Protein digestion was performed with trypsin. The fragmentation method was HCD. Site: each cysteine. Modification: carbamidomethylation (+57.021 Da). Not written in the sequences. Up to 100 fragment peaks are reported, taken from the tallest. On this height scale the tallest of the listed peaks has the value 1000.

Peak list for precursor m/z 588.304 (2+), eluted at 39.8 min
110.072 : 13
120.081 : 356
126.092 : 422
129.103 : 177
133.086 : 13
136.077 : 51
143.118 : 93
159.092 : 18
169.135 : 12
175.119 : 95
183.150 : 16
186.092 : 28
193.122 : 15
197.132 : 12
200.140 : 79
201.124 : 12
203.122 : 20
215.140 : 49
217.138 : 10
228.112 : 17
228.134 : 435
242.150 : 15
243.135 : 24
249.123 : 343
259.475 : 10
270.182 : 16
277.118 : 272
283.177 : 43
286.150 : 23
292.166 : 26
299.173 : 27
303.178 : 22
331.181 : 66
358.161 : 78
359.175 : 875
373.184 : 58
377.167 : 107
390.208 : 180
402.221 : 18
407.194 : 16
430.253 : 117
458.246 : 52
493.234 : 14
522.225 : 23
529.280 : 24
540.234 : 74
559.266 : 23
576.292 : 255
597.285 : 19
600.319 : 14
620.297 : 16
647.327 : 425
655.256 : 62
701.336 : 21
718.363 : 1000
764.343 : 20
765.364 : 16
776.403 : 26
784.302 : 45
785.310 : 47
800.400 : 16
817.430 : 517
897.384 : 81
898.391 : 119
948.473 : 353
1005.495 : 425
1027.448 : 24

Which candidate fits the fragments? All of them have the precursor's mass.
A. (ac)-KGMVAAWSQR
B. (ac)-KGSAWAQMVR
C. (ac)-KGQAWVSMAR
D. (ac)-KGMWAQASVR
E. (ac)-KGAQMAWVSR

A, (ac)-KGMVAAWSQR.

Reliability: fairly high, 95%
Identified fragments: a(1) at 143.118 | immonium W at 159.092 | y(1) at 175.119 | a(2) at 200.140 | b(2) at 228.134 | int VAA at 242.150 | y(2)-NH3 at 286.150 | y(2) at 303.178 | a(3) at 331.181 | b(3) at 359.175 | y(3)-NH3 at 373.184 | y(3) at 390.208 | b(4) at 458.246 | b(5) at 529.280 | y(4)-NH3 at 559.266 | y(4) at 576.292 | b(6) at 600.319 | y(5) at 647.327 | y(6)-NH3 at 701.336 | y(6) at 718.363 | y(7)-NH3 at 800.400 | y(7) at 817.430 | y(8) at 948.473 | y(9) at 1005.495